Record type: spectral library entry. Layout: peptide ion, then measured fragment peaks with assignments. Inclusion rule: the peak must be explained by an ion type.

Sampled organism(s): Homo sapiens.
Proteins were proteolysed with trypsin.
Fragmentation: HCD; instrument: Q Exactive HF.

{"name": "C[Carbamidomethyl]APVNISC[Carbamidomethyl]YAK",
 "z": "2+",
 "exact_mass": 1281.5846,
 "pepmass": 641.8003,
 "data": [[129.102, 457, "y1-H2O"], [130.086, 172, "y1-NH3"], [133.043, 157, "a1"], [136.076, 326, "immonium Y"], [141.102, 81, "internal AP-CO"], [147.113, 317, "y1"], [169.097, 80, "internal AP"], [169.134, 561, "internal PV-CO"], [186.123, 92, "internal VN-CO"], [197.128, 279, "internal PV"], [200.139, 66, "y2-H2O"], [201.123, 68, "y2-NH3"], [204.080, 1000, "a2"], [214.118, 76, "internal VN"], [218.150, 69, "y2"], [232.075, 359, "b2"], [311.171, 241, "internal PVN"], [329.128, 82, "b3"], [381.214, 102, "y3"], [526.266, 307, "y9^2"], [541.243, 110, "y4"], [628.276, 265, "y5"], [741.358, 117, "y6"], [855.402, 494, "y7"], [954.470, 167, "y8"], [1051.524, 716, "y9"]]}
Certainty: high, 99%